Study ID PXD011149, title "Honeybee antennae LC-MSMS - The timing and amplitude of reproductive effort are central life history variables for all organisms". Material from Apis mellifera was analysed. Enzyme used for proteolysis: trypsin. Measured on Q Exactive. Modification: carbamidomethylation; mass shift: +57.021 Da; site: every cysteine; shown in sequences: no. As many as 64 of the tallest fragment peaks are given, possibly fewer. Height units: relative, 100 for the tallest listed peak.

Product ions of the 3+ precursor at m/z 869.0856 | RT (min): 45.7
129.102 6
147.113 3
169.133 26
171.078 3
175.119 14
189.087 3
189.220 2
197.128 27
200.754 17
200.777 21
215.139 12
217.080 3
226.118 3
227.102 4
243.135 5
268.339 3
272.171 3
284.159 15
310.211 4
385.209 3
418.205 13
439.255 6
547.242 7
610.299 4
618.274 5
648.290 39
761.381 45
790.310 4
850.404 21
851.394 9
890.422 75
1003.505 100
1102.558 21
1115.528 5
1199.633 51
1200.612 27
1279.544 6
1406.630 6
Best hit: STITEEQKSESGEPVLELTENER (good, 90%)
Modifications: none | Molecular formula: C107H177N29O46 | Share of listed intensity explained: 75% | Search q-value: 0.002 | Source protein: GrpE protein homolog (LOC551769, A0A7M7GSS6) | Position in protein: 50-72 | Precursor neutral mass: 2604.235 Da | Residues whose order the peaks leave open: S1-T2, I3-E13, P14-V15, N21-E22
Annotation: internal-PV-CO = 169.133; b(2)-H2O = 171.078; y(1) = 175.119; b(2) = 189.087; internal-PV = 197.128; internal-TI = 215.139; internal-SE = 217.080; internal-EP = 227.102; internal-LE = 243.135; b(3)-H2O = 284.159; internal-PVL = 310.211; b(4)-H2O = 385.209; y(3) = 418.205; internal-EPVL = 439.255; y(4) = 547.242; y(5) = 648.290; y(6) = 761.381; y(7) = 890.422; y(8) = 1003.505; b(10)-H2O = 1115.528; y(10) = 1199.633; b(13) = 1406.630